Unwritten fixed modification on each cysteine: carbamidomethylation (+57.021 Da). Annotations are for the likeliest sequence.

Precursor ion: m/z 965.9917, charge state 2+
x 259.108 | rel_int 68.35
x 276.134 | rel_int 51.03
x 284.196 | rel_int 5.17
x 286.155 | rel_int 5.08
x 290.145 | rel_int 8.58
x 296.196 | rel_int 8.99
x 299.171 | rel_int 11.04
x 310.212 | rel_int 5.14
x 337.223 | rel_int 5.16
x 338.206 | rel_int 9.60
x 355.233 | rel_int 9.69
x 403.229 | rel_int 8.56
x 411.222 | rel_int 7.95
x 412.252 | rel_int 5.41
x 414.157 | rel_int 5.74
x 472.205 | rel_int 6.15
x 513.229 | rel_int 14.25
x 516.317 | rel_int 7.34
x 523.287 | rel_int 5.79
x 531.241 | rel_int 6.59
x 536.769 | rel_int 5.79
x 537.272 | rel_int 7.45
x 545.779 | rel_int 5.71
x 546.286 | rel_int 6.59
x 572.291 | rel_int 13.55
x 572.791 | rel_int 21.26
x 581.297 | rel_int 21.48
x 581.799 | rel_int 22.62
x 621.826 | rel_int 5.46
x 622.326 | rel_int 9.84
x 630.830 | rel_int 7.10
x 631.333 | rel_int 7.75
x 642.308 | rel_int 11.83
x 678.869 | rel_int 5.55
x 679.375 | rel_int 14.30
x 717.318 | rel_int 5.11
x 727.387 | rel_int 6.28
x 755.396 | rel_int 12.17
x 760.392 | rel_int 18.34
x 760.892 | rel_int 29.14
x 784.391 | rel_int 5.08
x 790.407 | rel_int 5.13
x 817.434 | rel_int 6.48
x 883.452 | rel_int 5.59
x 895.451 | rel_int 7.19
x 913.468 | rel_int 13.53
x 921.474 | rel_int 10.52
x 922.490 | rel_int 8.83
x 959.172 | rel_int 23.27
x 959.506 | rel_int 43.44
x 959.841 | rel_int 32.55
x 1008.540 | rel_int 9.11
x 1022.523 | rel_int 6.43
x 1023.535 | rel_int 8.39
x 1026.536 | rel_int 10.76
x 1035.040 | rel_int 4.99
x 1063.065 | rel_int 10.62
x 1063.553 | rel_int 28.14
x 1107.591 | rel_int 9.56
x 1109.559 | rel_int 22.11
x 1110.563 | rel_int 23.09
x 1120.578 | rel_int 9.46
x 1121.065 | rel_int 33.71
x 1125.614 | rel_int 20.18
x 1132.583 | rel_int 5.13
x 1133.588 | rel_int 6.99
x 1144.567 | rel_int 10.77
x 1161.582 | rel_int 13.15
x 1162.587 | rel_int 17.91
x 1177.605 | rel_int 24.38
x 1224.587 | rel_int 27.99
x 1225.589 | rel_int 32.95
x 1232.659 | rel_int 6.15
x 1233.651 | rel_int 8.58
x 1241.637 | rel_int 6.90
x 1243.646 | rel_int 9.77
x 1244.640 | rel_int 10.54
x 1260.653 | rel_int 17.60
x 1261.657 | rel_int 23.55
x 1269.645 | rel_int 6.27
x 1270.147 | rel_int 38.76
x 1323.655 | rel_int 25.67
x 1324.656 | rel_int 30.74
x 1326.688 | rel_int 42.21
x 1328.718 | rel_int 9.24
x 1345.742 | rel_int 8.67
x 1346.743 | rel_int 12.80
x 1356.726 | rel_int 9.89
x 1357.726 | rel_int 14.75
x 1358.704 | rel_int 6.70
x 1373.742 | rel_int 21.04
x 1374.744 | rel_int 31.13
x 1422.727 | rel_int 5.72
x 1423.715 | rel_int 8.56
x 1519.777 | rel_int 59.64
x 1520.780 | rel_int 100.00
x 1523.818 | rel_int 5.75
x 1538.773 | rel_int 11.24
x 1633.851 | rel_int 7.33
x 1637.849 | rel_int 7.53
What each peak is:
| m/z | ion |
|---|---|
| 276.134 | y2+ |
| 284.196 | b3+ |
| 642.308 | b7+ |
| 755.396 | b8+ |
| 913.468 | b10+ |
| 1026.536 | b11+ |
| 1125.614 | b12+ |
| 1326.688 | b15+ |
| 895.451 | b10-H2O+ |
| 1008.540 | b11-H2O+ |
| 1538.773 | b17-H2O+ |
| 1637.849 | b18-H2O+ |
Peptide: AVLGEGDIGTLVGGSETVWA
Confidence in the match: 90%
Competing matches: none in contention
Formula: C85H135N21O30; Calculated mass: 1929.9684 Da; Mass error: +0.2 ppm; Intensity explained: 13%; Bond coverage: 8 of 19; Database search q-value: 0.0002; Source protein: Uridylate kinase (pyrH, Q1D1I1); Species: Myxococcus xanthus; Residues whose order the peaks leave open: A1-L3, G4-D7, G9-T10, G13-S15, E16-V18, W19-A20

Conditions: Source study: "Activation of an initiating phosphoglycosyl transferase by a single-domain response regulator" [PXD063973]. The sample was taken from Myxococcus xanthus DK 1622. The sample: strain: DK1622 background; material: cells. Digestion: trypsin. The instrument in this experiment was Orbitrap Exploris 480; ions were fragmented by HCD.